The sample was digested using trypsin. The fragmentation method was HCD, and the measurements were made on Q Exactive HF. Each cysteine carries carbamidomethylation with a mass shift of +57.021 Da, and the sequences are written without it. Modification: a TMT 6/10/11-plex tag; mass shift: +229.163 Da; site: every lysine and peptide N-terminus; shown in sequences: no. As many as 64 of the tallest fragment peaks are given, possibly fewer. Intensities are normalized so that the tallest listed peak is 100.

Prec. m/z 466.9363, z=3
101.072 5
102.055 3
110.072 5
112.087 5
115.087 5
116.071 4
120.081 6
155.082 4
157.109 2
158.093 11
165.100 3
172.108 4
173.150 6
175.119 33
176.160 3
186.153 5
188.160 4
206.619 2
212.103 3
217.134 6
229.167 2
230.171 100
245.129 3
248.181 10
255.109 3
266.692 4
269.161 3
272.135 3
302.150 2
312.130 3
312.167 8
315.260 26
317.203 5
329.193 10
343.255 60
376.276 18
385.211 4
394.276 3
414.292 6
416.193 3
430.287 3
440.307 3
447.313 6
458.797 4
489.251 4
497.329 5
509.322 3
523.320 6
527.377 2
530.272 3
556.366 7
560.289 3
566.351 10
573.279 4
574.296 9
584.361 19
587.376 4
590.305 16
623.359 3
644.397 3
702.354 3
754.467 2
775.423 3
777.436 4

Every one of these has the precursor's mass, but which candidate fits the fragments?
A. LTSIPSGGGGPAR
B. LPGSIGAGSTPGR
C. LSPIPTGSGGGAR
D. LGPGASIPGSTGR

Option B. Matched b and y ions by option: 3 for A, 10 for B, 3 for C and 4 for D.

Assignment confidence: 99%
Fragment ions: R-NH3 immonium = 112.087, y1-H2O = 157.109, y1-NH3 = 158.093, y3(2+) = 165.100, y1 = 175.119, y4-H2O(2+) = 206.619, tag ion = 230.171, y3-NH3 = 312.167, a1 = 315.260, y3 = 329.193, b1 = 343.255, b2 = 440.307, b3 = 497.329, a4 = 556.366, b4-H2O = 566.351, y6 = 574.296, b4 = 584.361, y8 = 702.354, b6 = 754.467